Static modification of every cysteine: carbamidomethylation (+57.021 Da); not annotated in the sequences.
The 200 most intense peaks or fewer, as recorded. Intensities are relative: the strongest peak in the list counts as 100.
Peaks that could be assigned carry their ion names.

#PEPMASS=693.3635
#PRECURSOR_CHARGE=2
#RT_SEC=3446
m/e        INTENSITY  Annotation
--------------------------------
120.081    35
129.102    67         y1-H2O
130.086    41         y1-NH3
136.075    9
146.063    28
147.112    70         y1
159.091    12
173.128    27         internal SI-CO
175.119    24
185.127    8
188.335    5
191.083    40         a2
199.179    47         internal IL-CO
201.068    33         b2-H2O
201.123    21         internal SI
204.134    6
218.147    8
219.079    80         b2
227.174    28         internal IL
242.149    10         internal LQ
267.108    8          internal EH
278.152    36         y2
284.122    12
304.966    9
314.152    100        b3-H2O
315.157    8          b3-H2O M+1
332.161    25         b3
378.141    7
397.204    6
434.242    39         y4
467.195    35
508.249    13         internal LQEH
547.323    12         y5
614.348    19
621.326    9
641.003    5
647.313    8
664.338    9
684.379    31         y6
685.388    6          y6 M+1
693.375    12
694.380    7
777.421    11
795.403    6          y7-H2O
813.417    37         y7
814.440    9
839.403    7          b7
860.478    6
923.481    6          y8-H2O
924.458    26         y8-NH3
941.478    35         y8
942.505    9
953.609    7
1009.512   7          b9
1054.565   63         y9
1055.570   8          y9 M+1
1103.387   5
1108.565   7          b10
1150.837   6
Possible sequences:
1) MSILQEHIGVMK | 99%
Calculated mass: 1384.7207 Da; Precursor mass error: -5.9 ppm; Intensity explained: 74%; Observed mass: 1384.712 Da; Peptide ends: one end was not made by the enzyme; Order not fixed by the main ion series: M1-S2

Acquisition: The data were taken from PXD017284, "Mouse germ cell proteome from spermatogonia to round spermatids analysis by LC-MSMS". The sample comes from Mus musculus. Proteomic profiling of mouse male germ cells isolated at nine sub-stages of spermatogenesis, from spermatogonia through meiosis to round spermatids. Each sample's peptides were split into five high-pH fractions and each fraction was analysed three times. Conditions of this sample: material: male germ cells; fraction: fraction 4. The digestion used trypsin. MS/MS on Q Exactive HF, fragmentation by HCD.